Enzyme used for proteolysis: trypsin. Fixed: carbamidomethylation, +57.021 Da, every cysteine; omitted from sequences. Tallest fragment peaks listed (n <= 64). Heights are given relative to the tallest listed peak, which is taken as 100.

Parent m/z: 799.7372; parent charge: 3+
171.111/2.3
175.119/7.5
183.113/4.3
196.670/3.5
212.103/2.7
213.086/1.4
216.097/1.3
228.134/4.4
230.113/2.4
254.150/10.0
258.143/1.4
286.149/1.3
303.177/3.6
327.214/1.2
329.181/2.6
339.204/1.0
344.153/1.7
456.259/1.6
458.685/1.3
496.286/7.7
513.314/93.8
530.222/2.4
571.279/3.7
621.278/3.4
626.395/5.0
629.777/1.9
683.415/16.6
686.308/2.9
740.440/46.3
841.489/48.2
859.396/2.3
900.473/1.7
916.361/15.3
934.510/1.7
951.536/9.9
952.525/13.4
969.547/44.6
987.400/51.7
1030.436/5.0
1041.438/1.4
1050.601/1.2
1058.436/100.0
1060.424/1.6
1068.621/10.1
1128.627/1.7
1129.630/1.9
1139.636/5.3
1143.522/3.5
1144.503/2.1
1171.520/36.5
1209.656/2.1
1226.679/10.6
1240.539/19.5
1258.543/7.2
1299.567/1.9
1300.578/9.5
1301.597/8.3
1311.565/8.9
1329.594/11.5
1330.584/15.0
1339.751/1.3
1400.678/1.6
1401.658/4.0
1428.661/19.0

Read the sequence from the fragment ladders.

The precursor, m/z 799.7372 with charge state 3+, has neutral mass 2396.190 Da.

Stepping through the y ions from the C-terminus, beginning from water plus a proton (19.018):
y1 175.119: +156.101 = R
y2 303.177: +128.058 = Q
y4 513.314: +210.137 = maybe L/I + P; order not shown
y5 626.395: +113.081 = L/I
y6 683.415: +57.020 = G
y7 740.440: +57.025 = G
y8 841.489: +101.049 = T
y9 969.547: +128.058 = Q
y10 1068.621: +99.074 = V
y12 1226.679: +158.058 = maybe A + S, or G + T; order not shown
y13 1339.751: +113.072 = L/I
From the final y ion to the full peptide (MH+): 1057.45 = unidentified residues

b ladder (N-terminus first), start = proton (1.007):
b 327.214: +326.207 = unidentified residues
b 456.259: +129.045 = E
b 571.279: +115.020 = D
b 686.308: +115.029 = D
b 916.361: +230.053 = maybe D + D
b 987.400: +71.039 = A
b 1058.436: +71.036 = A
b 1171.520: +113.084 = L/I
b 1258.543: +87.023 = S
b 1329.594: +71.051 = A
b 1428.661: +99.067 = V

Combined: (326.207 Da)EDD(230.053 Da)AALSAVQTGGL(210.137 Da)QR. These steps give only the mass of each gap. Leu and Ile weigh the same, so both are written L.

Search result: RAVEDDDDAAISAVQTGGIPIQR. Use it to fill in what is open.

RAV weighs 326.207, for the gap of 326.207.
DD weighs 230.054, for the gap of 230.053.
PI weighs 210.137, for the gap of 210.137.
Whole peptide: calculated 2396.193 Da, measured 2396.190.

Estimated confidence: very high, 99%
Assignments: 171.111 internal-AV | 175.119 y(1) | 212.103 internal-QT-H2O | 216.097 internal-TGG | 228.134 internal-VQ | 230.113 internal-QT | 258.143 internal-SAV | 286.149 b(5)++ | 303.177 y(2) | 327.214 b(3) | 329.181 internal-VQT | 339.204 internal-PIQ | 344.153 internal-QTGG | 456.259 b(4) | 458.685 b(8)++ | 496.286 y(4)-NH3 | 513.314 y(4) | 571.279 b(5) | 626.395 y(5) | 629.777 b(12)++ | 683.415 y(6) | 686.308 b(6) | 740.440 y(7) | 841.489 y(8) | 916.361 b(8) | 951.536 y(9)-H2O | 952.525 y(9)-NH3 | 969.547 y(9) | 987.400 b(9) | 1030.436 a(10) | 1050.601 y(10)-H2O | 1058.436 b(10) | 1068.621 y(10) | 1139.636 y(11) | 1143.522 a(11) | 1171.520 b(11) | 1209.656 y(12)-NH3 | 1226.679 y(12) | 1240.539 b(12)-H2O | 1258.543 b(12) | 1301.597 a(13) | 1311.565 b(13)-H2O | 1329.594 b(13) | 1339.751 y(13) | 1428.661 b(14)